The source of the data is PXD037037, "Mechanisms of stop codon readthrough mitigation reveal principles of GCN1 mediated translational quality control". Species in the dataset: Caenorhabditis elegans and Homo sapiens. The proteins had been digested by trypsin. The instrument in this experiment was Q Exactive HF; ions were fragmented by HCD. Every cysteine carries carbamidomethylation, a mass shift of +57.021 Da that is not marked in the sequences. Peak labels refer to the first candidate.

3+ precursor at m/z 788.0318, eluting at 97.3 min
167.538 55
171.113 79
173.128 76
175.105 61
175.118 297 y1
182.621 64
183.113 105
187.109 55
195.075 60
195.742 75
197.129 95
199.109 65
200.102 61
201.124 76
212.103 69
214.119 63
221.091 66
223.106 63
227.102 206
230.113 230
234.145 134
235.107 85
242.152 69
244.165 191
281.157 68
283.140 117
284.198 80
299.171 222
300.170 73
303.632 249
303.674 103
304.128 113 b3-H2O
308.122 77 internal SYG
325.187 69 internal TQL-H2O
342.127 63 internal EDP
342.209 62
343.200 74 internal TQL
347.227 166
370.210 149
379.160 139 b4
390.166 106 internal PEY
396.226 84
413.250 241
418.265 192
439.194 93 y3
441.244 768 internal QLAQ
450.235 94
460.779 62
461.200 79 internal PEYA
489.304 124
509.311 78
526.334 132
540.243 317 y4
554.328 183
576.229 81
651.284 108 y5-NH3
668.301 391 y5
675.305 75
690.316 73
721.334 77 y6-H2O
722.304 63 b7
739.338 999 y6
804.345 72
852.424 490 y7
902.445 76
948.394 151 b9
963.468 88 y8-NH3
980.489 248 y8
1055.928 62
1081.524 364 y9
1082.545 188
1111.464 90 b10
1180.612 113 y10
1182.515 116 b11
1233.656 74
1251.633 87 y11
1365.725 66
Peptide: ASYGVEDPEYAVTQLAQTTM[Dioxidation]R (fairly confident)
Molecular formula: C100H156N26O38S; Matched intensity: 51%; Bonds covered: 13 of 20; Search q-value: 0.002; Protein match: Stomatin-like protein 2, mitochondrial (STOML2, Q9UJZ1); Protein's organism: Homo sapiens; Measured neutral mass: 2361.074 Da